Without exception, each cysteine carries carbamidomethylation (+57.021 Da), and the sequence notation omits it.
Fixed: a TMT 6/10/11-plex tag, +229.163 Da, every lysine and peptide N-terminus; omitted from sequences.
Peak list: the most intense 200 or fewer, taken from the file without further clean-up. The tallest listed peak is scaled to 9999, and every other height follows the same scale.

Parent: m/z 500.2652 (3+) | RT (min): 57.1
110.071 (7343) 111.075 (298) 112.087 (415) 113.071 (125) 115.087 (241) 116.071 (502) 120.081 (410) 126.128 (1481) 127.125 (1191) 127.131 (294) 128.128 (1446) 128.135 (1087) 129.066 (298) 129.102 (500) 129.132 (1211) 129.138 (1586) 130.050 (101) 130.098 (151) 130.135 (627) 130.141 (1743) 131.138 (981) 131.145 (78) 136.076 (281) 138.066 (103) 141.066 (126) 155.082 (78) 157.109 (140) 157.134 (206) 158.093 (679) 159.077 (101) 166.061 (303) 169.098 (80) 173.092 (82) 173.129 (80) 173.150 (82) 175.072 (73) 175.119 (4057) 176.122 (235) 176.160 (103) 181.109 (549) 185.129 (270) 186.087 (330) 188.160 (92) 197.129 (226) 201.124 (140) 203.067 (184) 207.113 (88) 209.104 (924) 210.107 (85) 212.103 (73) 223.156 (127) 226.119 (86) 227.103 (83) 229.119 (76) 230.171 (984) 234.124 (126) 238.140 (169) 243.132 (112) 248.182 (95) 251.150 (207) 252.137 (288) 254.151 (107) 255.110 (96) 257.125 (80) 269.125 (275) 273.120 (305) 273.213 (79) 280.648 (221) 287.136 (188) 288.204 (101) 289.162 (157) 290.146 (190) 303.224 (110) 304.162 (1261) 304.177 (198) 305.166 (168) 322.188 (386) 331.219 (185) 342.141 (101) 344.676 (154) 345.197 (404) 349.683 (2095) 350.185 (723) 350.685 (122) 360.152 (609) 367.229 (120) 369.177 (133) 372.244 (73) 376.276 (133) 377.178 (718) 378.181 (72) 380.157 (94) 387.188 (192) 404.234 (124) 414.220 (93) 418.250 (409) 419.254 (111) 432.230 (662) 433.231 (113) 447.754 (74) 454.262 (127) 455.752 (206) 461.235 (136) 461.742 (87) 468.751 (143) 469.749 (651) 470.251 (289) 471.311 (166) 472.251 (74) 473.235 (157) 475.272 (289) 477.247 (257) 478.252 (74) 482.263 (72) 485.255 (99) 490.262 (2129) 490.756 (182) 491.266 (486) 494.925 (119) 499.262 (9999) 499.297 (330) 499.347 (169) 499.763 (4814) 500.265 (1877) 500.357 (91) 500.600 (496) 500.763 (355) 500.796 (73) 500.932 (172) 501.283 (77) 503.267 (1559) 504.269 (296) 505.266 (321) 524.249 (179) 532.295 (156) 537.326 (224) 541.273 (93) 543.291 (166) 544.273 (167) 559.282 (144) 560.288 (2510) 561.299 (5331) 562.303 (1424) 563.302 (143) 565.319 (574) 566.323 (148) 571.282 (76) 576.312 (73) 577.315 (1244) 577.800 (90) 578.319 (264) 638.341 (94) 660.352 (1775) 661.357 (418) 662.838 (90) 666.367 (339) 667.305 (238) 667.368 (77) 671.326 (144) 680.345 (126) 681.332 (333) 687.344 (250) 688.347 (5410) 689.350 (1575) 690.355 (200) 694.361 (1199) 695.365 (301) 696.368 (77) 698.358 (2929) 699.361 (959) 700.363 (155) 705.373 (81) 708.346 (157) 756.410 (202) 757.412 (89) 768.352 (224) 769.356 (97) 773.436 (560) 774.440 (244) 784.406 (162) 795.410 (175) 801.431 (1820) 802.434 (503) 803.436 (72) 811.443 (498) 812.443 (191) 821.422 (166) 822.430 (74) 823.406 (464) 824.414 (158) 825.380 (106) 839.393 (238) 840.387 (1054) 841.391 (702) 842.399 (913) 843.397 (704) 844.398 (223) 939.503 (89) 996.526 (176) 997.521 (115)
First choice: DSAGQIHALSDR
Posterior probability: 99%
Other possibilities: nothing close
Modified residues: only the fixed ones
Bond coverage: 11 of 11
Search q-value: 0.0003
Measured neutral mass: 1497.774 Da
Ion assignments:
y1+	175.12
y2+	290.15
y3+	377.18
y4+	490.26
y5+	561.30
y6+	698.36
y6++	349.68
y7+	811.44
y8+	939.50
y9+	996.53
y11++	577.80
b1+	345.20
b2+	432.23
b3+	503.27
b4+	560.29
b5+	688.35
b6+	801.43
b7++	469.75
b8++	505.27
b11++	662.84
y1-H2O+	157.11
y1-NH3+	158.09
y2-NH3+	273.12
y3-NH3+	360.15
y4-H2O+	472.25
y4-NH3+	473.24
y5-H2O+	543.29
y5-NH3+	544.27
y6-H2O+	680.35
y6-NH3+	681.33
b2-H2O+	414.22
b3-H2O+	485.26
b5-NH3+	671.33
b6-NH3+	784.41
b7-NH3++	461.24
a2+	404.23
a3+	475.27
a4+	532.30
a5+	660.35
a6+	773.44
precursor+++	500.27
int. AG	129.07
int. SA-H2O	141.07
int. AL-CO	157.13
int. SA	159.08
int. LS-CO	173.13
int. SD-CO	175.07
int. HA-CO	181.11
int. AL	185.13
int. GQ	186.09
int. LS	201.12
int. SD	203.07
int. HA	209.10
int. IH-CO	223.16
int. IH	251.15
int. AGQ	257.13
int. IHA	322.19
int. ALSD	387.19
imm(H)	110.07
imm(R-NH3)	112.09
tag ion	230.17
reporter ion	126.13
reporter ion	127.13
reporter ion	127.13
reporter ion	128.13
reporter ion	128.14
reporter ion	129.13
reporter ion	129.14
reporter ion	130.14
reporter ion	130.14
reporter ion	131.14
reporter ion	131.15
imm(H) isotope	111.08
y1+ isotope	176.12
int. HA isotope	210.11
y6++ isotope	350.19
y6++ 2nd isotope	350.69
y3+ isotope	378.18
b2+ isotope	433.23
b7-NH3++ isotope	461.74
b7++ isotope	470.25
y4+ isotope	491.27
precursor+++ isotope	500.60
precursor+++ 2nd isotope	500.93
b3+ isotope	504.27
y5+ isotope	562.30
y5+ 2nd isotope	563.30
a5+ isotope	661.36
b5+ isotope	689.35
b5+ 2nd isotope	690.36
y6+ isotope	699.36
y6+ 2nd isotope	700.36
a6+ isotope	774.44
b6+ isotope	802.43
b6+ 2nd isotope	803.44
y7+ isotope	812.44
y9+ isotope	997.52

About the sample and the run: The specimen is from Synechococcus elongatus PCC 7942 = FACHB-805. Pellet and supernatant proteins chloroform-methanol extracted, trypsin digested, TMT labelled and fractionated; nano C18 Reprosil column, 180 min ACN gradient, Orbitrap Fusion Lumos DDA top20 HCD. Sample details: strain: PCC 7942; time: dawn; extract: insoluble pellet fraction. The digest was prepared with trypsin. The spectra come from Orbitrap Fusion Lumos, and fragmentation was by HCD.